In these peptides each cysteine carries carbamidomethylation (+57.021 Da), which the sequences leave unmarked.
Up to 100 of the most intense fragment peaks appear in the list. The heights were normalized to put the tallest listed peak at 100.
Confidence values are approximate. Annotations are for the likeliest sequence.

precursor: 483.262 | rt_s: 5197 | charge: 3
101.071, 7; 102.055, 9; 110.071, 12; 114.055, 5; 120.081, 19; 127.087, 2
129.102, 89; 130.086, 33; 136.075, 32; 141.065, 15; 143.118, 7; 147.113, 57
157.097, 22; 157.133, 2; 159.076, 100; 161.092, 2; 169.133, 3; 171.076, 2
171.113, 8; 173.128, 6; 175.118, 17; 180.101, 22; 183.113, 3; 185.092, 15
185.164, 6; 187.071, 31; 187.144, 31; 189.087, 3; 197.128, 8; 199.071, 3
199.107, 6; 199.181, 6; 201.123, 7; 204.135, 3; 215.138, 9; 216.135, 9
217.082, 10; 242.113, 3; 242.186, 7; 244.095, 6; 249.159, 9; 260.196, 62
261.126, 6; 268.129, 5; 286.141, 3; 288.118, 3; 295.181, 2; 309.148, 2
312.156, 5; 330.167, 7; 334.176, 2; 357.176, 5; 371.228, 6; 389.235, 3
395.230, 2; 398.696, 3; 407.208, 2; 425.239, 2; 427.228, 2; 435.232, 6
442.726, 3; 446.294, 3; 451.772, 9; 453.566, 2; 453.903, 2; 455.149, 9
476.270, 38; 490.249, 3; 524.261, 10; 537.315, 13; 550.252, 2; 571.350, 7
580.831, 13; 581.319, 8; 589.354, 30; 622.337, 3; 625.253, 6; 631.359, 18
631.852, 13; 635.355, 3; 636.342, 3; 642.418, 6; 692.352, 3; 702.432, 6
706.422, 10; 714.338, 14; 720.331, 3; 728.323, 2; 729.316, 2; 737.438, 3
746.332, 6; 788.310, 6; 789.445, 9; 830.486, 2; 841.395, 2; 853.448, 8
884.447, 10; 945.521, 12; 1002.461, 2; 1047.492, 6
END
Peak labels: [(147.113, "y1+"), (260.196, "y2+"), (389.235, "y3+"), (476.270, "y4+"), (589.354, "y5+"), (295.181, "y5++"), (702.432, "y6+"), (830.486, "y7+"), (945.521, "y8+"), (537.315, "y9++"), (580.831, "y10++"), (631.359, "y11++"), (187.071, "b2+"), (288.118, "b3+"), (746.332, "b7+"), (129.102, "y1-H2O+"), (130.086, "y1-NH3+"), (242.186, "y2-H2O+"), (371.228, "y3-H2O+"), (571.350, "y5-H2O+"), (622.337, "y11-H2O++"), (728.323, "b7-H2O+"), (841.395, "b8-H2O+"), (159.076, "a2+"), (161.092, "internal TS-CO"), (171.076, "internal TS-H2O"), (173.128, "internal IS-CO"), (183.113, "internal IS-H2O"), (189.087, "internal TS"), (199.071, "internal SE-H2O"), (201.123, "internal IS"), (216.135, "internal SK"), (217.082, "internal SE"), (312.156, "internal ISE-H2O"), (330.167, "internal ISE"), (357.176, "internal DQL"), (101.071, "Q immonium"), (102.055, "E immonium")]
Top hit: DATSKDQLISELK (prob. 0.99)
Modified residues: none | Theoretical neutral mass: 1446.7566 Da | Intensity explained: 57% | Taxon: Homo sapiens

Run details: The sample material stems from Homo sapiens. Experimental condition: strain: primary erythroid progenitor (CFU-E) cells; material: whole cell lysate; clinical group: healthy donor; treatment: unstimulated, growth factor deprived; method: label-free LC-MS/MS, Q Exactive. The sample was digested using trypsin. Fragmentation method: HCD.